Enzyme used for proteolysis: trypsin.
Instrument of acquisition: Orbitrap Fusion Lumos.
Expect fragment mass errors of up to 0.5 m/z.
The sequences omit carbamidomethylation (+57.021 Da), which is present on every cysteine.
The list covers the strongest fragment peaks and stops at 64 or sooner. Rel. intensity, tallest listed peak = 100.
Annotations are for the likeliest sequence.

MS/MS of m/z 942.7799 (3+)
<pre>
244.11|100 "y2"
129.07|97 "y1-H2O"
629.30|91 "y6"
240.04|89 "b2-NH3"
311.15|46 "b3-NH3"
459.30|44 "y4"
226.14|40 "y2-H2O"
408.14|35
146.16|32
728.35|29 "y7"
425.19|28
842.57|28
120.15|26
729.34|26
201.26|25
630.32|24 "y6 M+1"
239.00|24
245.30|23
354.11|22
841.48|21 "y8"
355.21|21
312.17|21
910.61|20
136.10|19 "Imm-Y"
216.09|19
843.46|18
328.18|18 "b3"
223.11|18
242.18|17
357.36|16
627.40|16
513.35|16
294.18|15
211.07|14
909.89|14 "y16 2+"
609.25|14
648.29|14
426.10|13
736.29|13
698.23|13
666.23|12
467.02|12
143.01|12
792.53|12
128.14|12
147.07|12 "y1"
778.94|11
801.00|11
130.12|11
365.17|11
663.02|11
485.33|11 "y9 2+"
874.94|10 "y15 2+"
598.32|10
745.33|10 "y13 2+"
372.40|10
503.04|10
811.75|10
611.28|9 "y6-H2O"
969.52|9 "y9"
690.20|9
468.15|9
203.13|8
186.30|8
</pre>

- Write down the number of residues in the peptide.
  25 residues in total.

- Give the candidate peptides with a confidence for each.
  #1 QQADSNCGFAEEYEDLKLVGISQPK: 0.99

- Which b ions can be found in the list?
  b3.